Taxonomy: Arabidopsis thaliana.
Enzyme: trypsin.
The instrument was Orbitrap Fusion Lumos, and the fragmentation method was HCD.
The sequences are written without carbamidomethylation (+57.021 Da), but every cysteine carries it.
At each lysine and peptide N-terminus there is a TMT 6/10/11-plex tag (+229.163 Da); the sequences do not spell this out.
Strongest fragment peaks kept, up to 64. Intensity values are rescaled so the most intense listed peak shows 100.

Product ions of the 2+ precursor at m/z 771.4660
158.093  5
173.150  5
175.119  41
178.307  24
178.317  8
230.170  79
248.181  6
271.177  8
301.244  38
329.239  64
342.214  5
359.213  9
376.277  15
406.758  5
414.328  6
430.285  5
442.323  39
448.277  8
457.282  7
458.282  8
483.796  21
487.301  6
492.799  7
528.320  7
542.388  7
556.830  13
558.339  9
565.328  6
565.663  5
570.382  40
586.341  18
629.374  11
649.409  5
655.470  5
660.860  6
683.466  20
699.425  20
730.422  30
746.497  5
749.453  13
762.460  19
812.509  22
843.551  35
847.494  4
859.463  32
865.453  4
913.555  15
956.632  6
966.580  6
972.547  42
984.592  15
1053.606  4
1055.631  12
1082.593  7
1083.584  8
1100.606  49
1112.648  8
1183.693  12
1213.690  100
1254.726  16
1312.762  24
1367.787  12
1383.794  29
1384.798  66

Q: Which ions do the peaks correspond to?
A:
y1: 175.119
y5: 487.301
y6: 558.339
y7: 629.374
y8: 730.422
y9: 859.463
y10: 972.547
y11: 1100.606
y12: 1213.690
b1: 329.239
b2: 442.323
b3: 570.382
b4: 683.466
b5: 812.509
b6: 913.555
b7: 984.592
b8: 1055.631
b9: 1112.648
b10: 1183.693
b11: 1254.726
y1-NH3: 158.093
y2-NH3: 271.177
y3-NH3: 342.214
y11-H2O: 1082.593
y11-NH3: 1083.584
b7-H2O: 966.580
a1: 301.244
a2: 414.328
a3: 542.388
a4: 655.470
parent-H2O++: 762.460
intact tag: 230.170

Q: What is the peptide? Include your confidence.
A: VLQLETAAGAAIR
P(correct): 99%
Probable co-eluting peptide: EVQLPGSLLK, 2+, precursor 771.49. Ions: y1 376.277, b2 458.282, b3 586.341, b4 699.425, y5 746.497, y6 843.551, y7 956.632